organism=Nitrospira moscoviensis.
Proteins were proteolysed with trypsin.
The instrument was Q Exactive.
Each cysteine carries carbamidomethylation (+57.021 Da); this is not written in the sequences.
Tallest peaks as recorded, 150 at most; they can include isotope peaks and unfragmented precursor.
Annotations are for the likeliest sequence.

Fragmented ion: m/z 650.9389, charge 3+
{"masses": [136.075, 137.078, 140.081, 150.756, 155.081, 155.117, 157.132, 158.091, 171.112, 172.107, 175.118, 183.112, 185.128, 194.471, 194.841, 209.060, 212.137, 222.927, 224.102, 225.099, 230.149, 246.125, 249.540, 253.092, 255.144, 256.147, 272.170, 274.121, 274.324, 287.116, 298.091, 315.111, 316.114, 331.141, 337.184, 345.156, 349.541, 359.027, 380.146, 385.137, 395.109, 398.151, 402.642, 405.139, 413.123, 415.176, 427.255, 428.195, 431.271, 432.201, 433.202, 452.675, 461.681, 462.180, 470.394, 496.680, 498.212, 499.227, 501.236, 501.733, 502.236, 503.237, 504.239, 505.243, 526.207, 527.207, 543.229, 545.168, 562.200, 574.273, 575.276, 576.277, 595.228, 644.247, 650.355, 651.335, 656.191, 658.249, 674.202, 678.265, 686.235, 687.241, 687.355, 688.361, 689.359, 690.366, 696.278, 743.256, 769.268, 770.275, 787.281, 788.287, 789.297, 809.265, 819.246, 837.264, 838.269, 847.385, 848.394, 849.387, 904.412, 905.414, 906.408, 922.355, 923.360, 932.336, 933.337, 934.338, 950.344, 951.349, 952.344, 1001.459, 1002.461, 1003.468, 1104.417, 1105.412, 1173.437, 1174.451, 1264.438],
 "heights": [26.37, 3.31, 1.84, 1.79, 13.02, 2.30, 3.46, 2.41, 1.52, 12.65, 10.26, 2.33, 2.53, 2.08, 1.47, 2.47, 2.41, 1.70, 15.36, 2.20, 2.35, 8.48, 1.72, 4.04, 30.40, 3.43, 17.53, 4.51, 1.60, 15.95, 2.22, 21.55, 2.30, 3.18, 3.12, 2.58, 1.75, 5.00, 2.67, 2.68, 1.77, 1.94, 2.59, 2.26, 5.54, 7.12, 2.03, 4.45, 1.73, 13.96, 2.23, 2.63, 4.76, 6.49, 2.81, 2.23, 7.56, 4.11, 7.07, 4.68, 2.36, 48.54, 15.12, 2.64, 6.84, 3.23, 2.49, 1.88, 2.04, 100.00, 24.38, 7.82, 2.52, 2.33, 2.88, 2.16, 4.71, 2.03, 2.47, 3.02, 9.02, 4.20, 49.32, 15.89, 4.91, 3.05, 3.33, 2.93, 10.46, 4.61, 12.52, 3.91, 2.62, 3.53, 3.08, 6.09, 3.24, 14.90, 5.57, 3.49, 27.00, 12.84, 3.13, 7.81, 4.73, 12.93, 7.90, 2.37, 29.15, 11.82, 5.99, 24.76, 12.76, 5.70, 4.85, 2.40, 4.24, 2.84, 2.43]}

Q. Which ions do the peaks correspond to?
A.
574.27: y5
687.36: y6
503.24: y4
255.14: y2-NH3
950.34: b7
904.41: y8
136.08: immonium Y
1001.46: y9
575.28: y5 M+1
315.11: internal PGC
272.17: y2
688.36: y6 M+1
504.24: y4 M+1
847.39: y7
432.20: y3
155.08: internal PG
932.34: b7-H2O
905.41: y8 M+1
1002.46: y9 M+1
787.28: b6
951.35: b7 M+1
769.27: b6-H2O
175.12: y1
686.24: b5
246.13: a2
933.34: b7-H2O M+1
576.28: y5 M+2
922.36: a7
498.21: a4
415.18: y3-NH3
501.24: y9 2+
526.21: b4
952.34: b7 M+2
1003.47: y9 M+2
848.39: y7 M+1
413.12: internal CN[+0.9840]H
689.36: y6 M+2
1104.42: b9
923.36: a7 M+1
501.73: y9 2+ M+1
770.28: b6-H2O M+1
274.12: b2
428.20: internal PGCL
687.24: b5 M+1
499.23: internal PGCLA
253.09: internal N[+0.9840]H
788.29: b6 M+1
157.13: internal LA-CO
256.15: y2-NH3 M+1
137.08: immonium Y M+1
527.21: b4 M+1
331.14: internal GCL
690.37: y6 M+3
385.14: b6-H2O 2+
505.24: y4 M+2
789.30: b6 M+2
345.16: internal CLA
185.13: internal LA
1264.44: b10
158.09: y1-NH3
1105.41: b9 M+1
934.34: b7-H2O M+2
502.24: y9 2+ M+2
316.11: internal PGC M+1
433.20: y3 M+1
225.10: internal N[+0.9840]H-CO

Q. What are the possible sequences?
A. ICN[+0.9840]HCTYPGCLAACPR
Confidence: 95%

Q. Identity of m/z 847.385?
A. Peak at m/z 847.385, assigned y7: the last 7 residues (CLAACPR), charge 1+.

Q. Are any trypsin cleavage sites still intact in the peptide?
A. None.